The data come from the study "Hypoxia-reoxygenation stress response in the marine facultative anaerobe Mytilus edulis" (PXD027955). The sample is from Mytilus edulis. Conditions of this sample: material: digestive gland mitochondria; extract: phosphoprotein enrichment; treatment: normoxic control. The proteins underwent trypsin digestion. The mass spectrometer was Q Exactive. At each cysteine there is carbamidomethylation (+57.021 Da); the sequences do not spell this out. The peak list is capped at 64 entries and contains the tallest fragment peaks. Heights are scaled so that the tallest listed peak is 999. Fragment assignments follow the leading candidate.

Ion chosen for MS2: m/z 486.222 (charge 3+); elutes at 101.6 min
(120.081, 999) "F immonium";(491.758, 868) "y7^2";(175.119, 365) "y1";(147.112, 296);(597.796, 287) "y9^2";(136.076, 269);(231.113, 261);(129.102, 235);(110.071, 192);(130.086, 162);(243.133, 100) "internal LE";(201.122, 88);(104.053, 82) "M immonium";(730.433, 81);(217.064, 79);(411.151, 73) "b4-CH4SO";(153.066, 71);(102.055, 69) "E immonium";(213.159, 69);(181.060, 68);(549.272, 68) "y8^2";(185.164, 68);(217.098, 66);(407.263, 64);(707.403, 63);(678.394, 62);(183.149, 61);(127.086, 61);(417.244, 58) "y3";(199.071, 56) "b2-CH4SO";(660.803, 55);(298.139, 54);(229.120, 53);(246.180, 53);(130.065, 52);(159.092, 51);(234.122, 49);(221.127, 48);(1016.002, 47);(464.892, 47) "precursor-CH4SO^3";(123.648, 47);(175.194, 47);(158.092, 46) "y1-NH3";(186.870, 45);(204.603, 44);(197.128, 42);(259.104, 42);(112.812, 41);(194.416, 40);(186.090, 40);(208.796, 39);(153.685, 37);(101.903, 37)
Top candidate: M[+15.9949]DPDFRDFLER [confident, 99%]
Matched intensity: 49% | Bond coverage: 5 of 10 | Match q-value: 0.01 | Observed mass: 1455.644 Da | Order taken from the database: M1-D2, F5-F8, L9-E10